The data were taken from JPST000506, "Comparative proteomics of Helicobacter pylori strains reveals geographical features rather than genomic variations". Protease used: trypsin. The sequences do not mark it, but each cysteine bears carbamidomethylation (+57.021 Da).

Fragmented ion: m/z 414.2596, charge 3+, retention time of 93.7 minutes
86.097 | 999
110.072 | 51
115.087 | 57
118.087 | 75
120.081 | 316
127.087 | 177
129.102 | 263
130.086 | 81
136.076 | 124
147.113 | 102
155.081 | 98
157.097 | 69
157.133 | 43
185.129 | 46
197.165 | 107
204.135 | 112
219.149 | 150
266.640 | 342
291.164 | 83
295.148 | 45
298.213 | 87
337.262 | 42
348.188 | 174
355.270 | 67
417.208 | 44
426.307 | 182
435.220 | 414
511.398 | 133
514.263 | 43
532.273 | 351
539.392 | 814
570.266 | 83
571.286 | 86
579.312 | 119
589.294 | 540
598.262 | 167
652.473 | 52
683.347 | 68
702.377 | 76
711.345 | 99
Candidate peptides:
  KLIALLGPSGSGK	99%
Mass error: +1.5 ppm
Matched intensity: 79%
Protein match: tRNA dimethylallyltransferase (miaA, O25961)
Annotation:
ion	m/z
Imm-L/I	86.10
internal GP-CO	127.09
y1-H2O	129.10
y1-NH3	130.09
y1	147.11
internal GP	155.08
internal IA-CO	157.13
internal IA	185.13
y2	204.14
y6(2+)	266.64
y3	291.16
y7(2+)	295.15
internal LIA	298.21
b3-H2O	337.26
y4	348.19
b3	355.27
y5-H2O	417.21
b4	426.31
y5	435.22
a5	511.40
y6-H2O	514.26
y6	532.27
b5	539.39
y7-H2O	571.29
y7	589.29
b6	652.47
y8	702.38